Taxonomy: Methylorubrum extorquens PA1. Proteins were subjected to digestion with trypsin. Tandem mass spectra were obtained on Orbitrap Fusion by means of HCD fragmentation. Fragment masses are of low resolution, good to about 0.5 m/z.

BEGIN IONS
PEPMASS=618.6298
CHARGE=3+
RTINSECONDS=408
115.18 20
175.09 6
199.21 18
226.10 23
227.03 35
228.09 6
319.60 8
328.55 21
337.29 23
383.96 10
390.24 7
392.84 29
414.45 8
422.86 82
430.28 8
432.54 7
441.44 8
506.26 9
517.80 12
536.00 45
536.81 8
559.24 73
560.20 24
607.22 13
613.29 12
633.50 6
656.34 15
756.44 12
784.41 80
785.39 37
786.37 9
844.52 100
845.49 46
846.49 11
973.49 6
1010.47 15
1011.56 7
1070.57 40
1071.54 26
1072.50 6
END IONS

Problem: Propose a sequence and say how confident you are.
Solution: SRGEEPQPEPNQDSKR
Confidence: 99%

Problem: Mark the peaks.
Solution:
y1 175.09
b2-18 226.10
b6^2 328.55
y3 390.24
b7^2 392.84
y7^2 422.86
b4 430.28
b8^2 441.44
y9^2 536.00
b5 559.24
b5 M+1 560.20
y5 633.50
b6 656.34
a7 756.44
b7 784.41
b7 M+1 785.39
y7 844.52
y7 M+1 845.49
y8 973.49
b9 1010.47
b9 M+1 1011.56
y9 1070.57
y9 M+1 1071.54